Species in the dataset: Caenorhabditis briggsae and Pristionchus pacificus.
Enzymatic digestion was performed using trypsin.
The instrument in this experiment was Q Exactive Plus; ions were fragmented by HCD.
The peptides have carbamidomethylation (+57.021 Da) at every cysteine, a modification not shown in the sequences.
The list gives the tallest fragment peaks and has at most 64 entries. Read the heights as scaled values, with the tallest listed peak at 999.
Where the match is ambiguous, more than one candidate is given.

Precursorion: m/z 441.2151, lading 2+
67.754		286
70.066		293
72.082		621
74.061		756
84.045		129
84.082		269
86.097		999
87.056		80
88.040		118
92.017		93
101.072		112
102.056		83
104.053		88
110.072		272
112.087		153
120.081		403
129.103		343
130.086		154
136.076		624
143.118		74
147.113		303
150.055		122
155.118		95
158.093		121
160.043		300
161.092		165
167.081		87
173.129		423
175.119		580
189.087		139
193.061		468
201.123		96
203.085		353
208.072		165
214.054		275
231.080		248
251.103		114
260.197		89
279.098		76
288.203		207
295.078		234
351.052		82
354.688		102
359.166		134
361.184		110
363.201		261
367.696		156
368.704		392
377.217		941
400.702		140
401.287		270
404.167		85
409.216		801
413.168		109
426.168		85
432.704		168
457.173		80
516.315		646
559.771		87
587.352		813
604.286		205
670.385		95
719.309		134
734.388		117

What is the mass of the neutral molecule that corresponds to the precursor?
From (m/z − 1.00728) × 2 we get 880.416 Da.

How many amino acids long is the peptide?
Its length is 7 residues.

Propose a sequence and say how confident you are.
M[+15.9949]M[+15.9949]ADLLR
Confidence: confident, 99%
Other candidates: none found

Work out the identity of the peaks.
86.097: imm(L/I)
88.040: imm(D)
104.053: imm(M)
112.087: imm(R-NH3)
158.093: y(1)-NH3
175.119: y(1)
231.080: b(2)-CH4SO
288.203: y(2)
295.078: b(2)
367.696: y(6)++
401.287: y(3)
409.216: p-CH4SO++
432.704: p-NH3++
516.315: y(4)
587.352: y(5)
670.385: y(6)-CH4SO
734.388: y(6)